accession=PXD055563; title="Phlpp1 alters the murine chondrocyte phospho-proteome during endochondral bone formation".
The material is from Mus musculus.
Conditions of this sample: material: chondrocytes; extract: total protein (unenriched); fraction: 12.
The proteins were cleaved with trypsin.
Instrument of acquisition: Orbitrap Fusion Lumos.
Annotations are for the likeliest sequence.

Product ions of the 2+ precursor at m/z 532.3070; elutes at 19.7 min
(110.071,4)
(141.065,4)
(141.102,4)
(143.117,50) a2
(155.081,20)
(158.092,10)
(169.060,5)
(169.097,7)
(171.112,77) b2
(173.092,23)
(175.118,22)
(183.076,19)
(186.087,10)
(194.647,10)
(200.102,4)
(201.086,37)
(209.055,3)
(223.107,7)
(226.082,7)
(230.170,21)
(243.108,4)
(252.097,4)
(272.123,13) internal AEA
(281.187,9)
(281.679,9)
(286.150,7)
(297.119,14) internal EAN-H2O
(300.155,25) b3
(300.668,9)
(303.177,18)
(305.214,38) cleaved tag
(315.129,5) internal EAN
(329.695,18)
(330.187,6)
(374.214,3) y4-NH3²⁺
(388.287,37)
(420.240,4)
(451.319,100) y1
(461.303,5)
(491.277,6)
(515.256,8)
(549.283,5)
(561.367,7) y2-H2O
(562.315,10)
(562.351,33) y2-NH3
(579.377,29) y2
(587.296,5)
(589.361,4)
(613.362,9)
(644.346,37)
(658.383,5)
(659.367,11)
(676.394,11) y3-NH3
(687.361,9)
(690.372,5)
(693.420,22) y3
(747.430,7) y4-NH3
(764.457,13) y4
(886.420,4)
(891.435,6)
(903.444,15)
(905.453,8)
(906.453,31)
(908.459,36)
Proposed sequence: VAEANQK[TMTpro] (confidence 0.98)
Mods: a TMTpro tag on K7 | Error: +0.0 ppm | Intensity explained: 44% | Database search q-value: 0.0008 | Protein: U4/U6 small nuclear ribonucleoprotein Prp31 (Prpf31, Q8CCF0) | Protein positions: 472-478